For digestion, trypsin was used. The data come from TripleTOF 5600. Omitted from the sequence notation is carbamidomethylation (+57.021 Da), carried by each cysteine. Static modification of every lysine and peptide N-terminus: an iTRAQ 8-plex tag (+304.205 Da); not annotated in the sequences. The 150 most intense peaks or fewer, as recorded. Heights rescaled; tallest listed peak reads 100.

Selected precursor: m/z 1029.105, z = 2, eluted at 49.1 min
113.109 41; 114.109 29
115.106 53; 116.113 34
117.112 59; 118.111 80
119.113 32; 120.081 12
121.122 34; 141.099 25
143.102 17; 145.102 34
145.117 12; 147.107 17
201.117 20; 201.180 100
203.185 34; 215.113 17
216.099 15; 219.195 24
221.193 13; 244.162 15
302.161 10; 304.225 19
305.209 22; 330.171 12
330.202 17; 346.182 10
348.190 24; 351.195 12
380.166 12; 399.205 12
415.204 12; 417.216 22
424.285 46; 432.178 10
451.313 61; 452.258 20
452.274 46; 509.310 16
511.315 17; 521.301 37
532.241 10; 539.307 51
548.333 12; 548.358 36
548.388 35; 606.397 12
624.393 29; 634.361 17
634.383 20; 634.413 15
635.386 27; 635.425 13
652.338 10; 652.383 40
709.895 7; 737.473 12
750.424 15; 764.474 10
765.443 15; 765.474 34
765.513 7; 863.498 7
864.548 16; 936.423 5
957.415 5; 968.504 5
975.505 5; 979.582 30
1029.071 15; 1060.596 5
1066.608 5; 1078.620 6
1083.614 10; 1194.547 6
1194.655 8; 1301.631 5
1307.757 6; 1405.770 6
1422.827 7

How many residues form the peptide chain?
Length: 13 residues.

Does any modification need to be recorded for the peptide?
No, none.

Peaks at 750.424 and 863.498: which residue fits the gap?
The gap is 113.074, which matches leucine or isoleucine (L/I), residue mass 113.084.

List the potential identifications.
  FSLLVDSQLDSPK, almost certain, 99%

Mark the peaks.
* 113.109 = reporter
* 114.109 = reporter
* 115.106 = reporter
* 116.113 = reporter
* 117.112 = reporter
* 118.111 = reporter
* 119.113 = reporter
* 121.122 = reporter
* 305.209 = intact tag
* 424.285 = a1
* 451.313 = y1
* 452.274 = b1
* 511.315 = a2
* 521.301 = b2-H2O
* 539.307 = b2
* 548.358 = y2
* 624.393 = a3
* 634.383 = b3-H2O
* 635.386 = y3
* 652.383 = b3
* 750.424 = y4
* 765.474 = b4
* 863.498 = y5
* 864.548 = b5
* 979.582 = b6
* 1060.596 = y7-H2O
* 1066.608 = b7
* 1078.620 = y7
* 1194.655 = b8
* 1307.757 = b9
* 1405.770 = y10

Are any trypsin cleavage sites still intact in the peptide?
None were missed.

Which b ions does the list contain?
b1, b2, b3, b4, b5, b6, b7, b8 and b9.